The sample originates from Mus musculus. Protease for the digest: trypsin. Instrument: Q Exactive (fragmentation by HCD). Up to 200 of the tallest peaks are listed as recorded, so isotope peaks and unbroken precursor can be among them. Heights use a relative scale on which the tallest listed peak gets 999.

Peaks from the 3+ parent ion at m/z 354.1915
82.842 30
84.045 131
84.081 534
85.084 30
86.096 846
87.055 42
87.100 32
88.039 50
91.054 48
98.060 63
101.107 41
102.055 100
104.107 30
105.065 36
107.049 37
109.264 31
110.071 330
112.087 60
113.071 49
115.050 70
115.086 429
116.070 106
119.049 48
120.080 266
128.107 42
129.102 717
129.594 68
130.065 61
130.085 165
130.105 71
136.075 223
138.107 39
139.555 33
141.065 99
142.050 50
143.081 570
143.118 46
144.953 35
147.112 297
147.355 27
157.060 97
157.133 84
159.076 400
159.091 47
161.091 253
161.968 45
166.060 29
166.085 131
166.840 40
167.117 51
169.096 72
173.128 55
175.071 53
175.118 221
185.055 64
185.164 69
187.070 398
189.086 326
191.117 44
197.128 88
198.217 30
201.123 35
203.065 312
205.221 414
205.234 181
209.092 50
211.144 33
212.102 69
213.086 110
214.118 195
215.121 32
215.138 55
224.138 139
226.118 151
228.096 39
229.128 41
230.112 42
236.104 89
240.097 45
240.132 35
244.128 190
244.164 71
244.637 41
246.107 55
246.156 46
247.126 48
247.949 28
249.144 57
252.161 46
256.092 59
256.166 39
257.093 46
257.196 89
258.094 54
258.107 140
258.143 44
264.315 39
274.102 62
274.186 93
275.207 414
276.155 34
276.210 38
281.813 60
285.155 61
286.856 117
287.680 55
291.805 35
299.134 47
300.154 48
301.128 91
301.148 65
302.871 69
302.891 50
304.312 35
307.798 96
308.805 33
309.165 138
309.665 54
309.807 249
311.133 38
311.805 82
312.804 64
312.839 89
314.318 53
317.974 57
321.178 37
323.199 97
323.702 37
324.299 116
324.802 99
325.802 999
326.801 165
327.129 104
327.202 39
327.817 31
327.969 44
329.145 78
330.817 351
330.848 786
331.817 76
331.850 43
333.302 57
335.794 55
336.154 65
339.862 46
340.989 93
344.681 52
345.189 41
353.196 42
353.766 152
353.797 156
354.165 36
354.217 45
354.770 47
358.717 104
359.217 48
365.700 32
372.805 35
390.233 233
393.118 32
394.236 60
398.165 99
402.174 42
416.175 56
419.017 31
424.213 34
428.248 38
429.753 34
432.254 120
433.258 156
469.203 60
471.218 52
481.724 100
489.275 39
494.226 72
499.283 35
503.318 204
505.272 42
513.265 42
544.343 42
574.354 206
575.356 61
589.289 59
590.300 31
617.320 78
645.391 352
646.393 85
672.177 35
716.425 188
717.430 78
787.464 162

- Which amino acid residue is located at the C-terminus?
  Residue: lysine (K).

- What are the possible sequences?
  SN(+0.98)AAAAALDKK
Confidence: very strong
Other possibilities: none found

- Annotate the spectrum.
  m/z 147.112: y1 +K
m/z 275.207: y2 +K
m/z 138.107: y2++
m/z 390.233: y3 +D
m/z 503.318: y4 +L
m/z 252.161: y4++
m/z 574.354: y5 +A
m/z 287.680: y5++
m/z 645.391: y6 +A
m/z 323.199: y6++
m/z 716.425: y7 +A
m/z 358.717: y7++
m/z 787.464: y8 +A
m/z 394.236: y8++
m/z 429.753: y9++ +A
m/z 203.065: b2 +SN(+0.98)
m/z 274.102: b3 +A
m/z 416.175: b5 +AA
m/z 129.102: y1-H2O
m/z 130.085: y1-NH3
m/z 257.196: y2-H2O
m/z 129.594: y2-NH3++
m/z 185.055: b2-H2O
m/z 256.092: b3-H2O
m/z 327.129: b4-H2O
m/z 398.165: b5-H2O
m/z 469.203: b6-H2O
m/z 175.071: a2
m/z 246.107: a3
m/z 214.118: internal AAA
m/z 256.166: internal AAL
m/z 258.107: internal N(+0.98)AA
m/z 285.155: internal AAAA
m/z 300.154: internal ALD
m/z 327.202: internal AAAL
m/z 329.145: internal N(+0.98)AAA
m/z 428.248: internal ALDK
m/z 84.081: immonium K-NH3
m/z 86.096: immonium L/I
m/z 88.039: immonium D
m/z 101.107: immonium K
m/z 85.084: immonium K-NH3 13C
m/z 87.100: immonium L/I 13C
m/z 215.121: internal AAA 13C
m/z 276.210: y2 13C
m/z 323.702: y6++ 13C
m/z 359.217: y7++ 13C
m/z 575.356: y5 13C
m/z 646.393: y6 13C
m/z 717.430: y7 13C

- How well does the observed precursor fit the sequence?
  Computed m/z 354.1926, giving -3.2 ppm error.

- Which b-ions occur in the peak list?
  b2, b3 and b5.

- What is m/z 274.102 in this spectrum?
  m/z 274.102 corresponds to b3, i.e. the first 3 residues (SNA), charge 1+.

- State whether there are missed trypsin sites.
  1, C-terminal to K10.